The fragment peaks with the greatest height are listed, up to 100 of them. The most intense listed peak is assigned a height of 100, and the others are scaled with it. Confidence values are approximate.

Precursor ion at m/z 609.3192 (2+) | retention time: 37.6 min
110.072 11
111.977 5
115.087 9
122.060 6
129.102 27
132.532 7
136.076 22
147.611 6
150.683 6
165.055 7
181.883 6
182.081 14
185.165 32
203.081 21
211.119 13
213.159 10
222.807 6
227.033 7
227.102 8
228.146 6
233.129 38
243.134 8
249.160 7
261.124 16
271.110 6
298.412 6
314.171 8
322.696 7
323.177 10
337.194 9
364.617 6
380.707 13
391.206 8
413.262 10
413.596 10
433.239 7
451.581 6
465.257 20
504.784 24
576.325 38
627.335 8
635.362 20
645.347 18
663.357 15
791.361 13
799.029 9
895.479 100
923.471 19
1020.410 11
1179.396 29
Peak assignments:
  136.076 Y immonium
  182.081 y1
  211.119 b2-NH3
  228.146 b2
  323.177 b6-H2O++
  380.707 b7++
  391.206 b3
  576.325 b5
  635.362 a6
  645.347 b6-H2O
  663.357 b6
  895.479 a8
  923.471 b8
Putative IDs:
- ARYGKSPYLY [0.99]
Formula: C58H84N14O15
Intensity explained: 41%
Bonds covered: 7 of 9
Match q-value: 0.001
Measured neutral mass: 1216.624 Da
Stretches of unproven order: A1-R2, G4-K5

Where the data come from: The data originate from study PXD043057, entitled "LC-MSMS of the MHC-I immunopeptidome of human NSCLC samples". Origin (species): Homo sapiens. The sample: material: lung tumor tissue; clinical group: non-small cell lung carcinoma; extract: MHC class I immunoprecipitation (W6/32), eluted peptides. Digestion protocol: none (no protease). Measured on orbitrap.